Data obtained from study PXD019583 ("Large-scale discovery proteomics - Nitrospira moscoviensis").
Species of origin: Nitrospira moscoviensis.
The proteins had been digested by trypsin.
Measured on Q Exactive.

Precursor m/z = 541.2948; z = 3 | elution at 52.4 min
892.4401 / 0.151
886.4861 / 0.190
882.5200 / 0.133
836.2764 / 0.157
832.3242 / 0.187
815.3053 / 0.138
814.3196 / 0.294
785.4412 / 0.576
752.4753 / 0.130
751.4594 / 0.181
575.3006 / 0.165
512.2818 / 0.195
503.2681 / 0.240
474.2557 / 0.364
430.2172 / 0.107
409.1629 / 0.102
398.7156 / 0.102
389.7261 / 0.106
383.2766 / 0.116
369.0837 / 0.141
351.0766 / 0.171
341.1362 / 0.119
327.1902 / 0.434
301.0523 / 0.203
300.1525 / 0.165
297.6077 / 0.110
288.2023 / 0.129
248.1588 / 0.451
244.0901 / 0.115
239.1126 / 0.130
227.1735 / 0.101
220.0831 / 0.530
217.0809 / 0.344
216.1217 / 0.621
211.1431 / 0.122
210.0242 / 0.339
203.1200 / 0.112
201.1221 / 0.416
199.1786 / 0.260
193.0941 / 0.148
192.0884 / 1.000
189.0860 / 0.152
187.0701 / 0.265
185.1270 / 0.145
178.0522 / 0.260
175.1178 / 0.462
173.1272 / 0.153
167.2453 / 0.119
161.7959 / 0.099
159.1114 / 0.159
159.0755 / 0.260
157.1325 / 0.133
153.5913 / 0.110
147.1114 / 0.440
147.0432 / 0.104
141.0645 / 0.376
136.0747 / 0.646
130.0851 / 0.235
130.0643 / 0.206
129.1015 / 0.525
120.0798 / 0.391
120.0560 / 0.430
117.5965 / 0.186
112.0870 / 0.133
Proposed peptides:
#1 ADIISVHTPLTPETK (99%)
PTMs: none
Explained intensity: 26%
Backbone bonds with an ion: 9 of 14
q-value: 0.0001
Protein match: D-3-phosphoglycerate dehydrogenase (serA, A0A0K2GHQ9)
Organism: Nitrospira moscoviensis
Fragment assignments: y1-H2O+ at 129.10, y1-NH3+ at 130.09, y1+ at 147.11, a2+ at 159.08, b2+ at 187.07, y2+ at 248.16, b3+ at 300.15, y4+ at 474.26, y9-H2O++ at 503.27, y9++ at 512.28, y5+ at 575.30, y7+ at 785.44, y8+ at 886.49